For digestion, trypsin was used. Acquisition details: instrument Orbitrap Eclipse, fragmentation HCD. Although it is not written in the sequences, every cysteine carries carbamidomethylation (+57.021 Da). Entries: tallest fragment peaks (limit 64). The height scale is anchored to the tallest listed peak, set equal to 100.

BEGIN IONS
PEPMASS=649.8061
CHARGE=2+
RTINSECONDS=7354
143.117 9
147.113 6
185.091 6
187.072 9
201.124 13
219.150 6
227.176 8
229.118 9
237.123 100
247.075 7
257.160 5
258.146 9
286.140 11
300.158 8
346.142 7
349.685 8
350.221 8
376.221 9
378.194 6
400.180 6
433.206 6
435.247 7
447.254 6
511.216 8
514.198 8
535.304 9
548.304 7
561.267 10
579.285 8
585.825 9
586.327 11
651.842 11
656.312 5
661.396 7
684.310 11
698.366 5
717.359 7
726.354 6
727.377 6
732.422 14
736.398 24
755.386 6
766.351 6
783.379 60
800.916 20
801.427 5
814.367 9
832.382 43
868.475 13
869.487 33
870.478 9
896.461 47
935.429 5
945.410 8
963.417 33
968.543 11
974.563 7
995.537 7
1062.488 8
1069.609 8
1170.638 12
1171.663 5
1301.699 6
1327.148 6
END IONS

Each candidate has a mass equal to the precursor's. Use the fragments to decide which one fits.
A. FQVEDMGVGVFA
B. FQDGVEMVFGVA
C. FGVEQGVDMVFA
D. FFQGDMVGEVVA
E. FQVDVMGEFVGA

C

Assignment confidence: 99%
Labelled peaks: 237.123 (y2); 286.140 (int. GVE); 346.142 (int. VDM); 400.180 (int. QGVD); 433.206 (b4); 561.267 (b5); 717.359 (b7); 814.367 (b8-H2O); 832.382 (b8); 935.429 (a9); 945.410 (b9-H2O); 963.417 (b9); 1062.488 (b10)